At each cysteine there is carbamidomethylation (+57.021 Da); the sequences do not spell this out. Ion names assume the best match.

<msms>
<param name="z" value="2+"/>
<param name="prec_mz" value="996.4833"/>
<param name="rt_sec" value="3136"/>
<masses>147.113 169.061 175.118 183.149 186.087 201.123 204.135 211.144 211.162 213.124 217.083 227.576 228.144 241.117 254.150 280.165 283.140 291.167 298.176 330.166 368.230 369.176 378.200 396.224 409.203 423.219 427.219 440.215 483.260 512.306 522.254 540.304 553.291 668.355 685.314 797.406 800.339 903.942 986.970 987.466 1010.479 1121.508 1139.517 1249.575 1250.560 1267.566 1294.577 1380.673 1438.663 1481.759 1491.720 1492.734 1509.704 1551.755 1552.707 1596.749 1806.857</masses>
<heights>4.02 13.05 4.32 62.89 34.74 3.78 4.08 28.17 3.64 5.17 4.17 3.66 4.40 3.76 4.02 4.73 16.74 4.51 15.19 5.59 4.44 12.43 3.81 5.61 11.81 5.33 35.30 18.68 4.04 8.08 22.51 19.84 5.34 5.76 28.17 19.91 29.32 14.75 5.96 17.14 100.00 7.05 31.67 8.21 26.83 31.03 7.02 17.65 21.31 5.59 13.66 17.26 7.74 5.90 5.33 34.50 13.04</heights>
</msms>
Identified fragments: y1 = 147.113; y2 = 204.135; y3 = 291.167; y4 = 378.200; y6 = 522.254; y7 = 685.314; y8 = 800.339; y10 = 1010.479; y11 = 1139.517; y12 = 1267.566; y13 = 1380.673; y14 = 1509.704; y15 = 1596.749; y17 = 1806.857; y17^2+ = 903.942; b2 = 186.087; b3 = 283.140; b4 = 396.224; b5 = 483.260; y11-18 = 1121.508; y12-18 = 1249.575; y12-17 = 1250.560; y14-18 = 1491.720; b2-17 = 169.061; a4 = 368.230; prec-18^2+ = 987.466; int PI-28 = 183.149; int IS = 201.123; int PI = 211.144; int SE = 217.083; int PIS-18 = 280.165; int PIS = 298.176; int ISE = 330.166; int PISE = 427.219; int PISEI = 540.304; y14-18 M+1 = 1492.734
Putative peptide: GQPISEIQEPIDYGSSSGK
How sure: very high, 99%
Not ruled out: -
Mods: none | Elemental formula: C85H134N22O33 | Calculated mass: 1990.9484 Da | Mass error: +1.8 ppm | Protein: HAMP domain protein (MXAN_4562, Q1D3P3) | Taxon: Myxococcus xanthus | Measured neutral mass: 1990.952 Da | Residues whose order the peaks leave open: G1-Q2, P10-I11, G14-S15

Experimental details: Derived from Myxococcus xanthus DK 1622. Sample details: strain: DK1622 derivative. Protein cleavage by trypsin. Instrument of acquisition: Q Exactive.